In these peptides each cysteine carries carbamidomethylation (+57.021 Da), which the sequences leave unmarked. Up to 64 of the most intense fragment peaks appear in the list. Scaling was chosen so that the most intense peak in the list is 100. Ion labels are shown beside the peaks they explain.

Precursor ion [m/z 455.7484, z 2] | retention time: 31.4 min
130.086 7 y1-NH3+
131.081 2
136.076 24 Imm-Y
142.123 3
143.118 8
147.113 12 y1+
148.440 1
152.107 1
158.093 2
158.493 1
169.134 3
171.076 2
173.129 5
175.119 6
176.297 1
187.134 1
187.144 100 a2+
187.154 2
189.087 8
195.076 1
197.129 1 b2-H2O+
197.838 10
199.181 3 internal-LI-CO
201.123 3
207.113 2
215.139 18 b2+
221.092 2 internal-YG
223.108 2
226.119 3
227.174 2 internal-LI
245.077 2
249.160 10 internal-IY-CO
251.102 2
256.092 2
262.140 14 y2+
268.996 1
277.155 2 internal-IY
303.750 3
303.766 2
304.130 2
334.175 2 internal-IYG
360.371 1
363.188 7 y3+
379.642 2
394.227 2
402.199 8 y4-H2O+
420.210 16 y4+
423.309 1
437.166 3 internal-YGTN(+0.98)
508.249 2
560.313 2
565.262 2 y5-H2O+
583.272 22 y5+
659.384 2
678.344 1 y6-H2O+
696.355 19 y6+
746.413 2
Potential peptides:
  TLIYGTN(+0.98)K (99%)
PTMs: deamidation on N7
Precursor mass error: +1.6 ppm
Share of listed intensity explained: 75%
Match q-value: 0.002
Protein match: Immmunoglobulin lambda light chain variable region (IGL, A0A0A1E6E8)
Residues: 64-71
Organism: Equus caballus
Observed mass: 909.482 Da
Residues whose order the peaks leave open: T1-L2

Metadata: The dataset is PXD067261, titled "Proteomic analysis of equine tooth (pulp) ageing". This one is from Equus caballus. Sample details: material: dental pulp of cheek tooth; extract: guanidine hydrochloride extract. The enzyme used for digestion was trypsin. Data were collected on Q Exactive HF.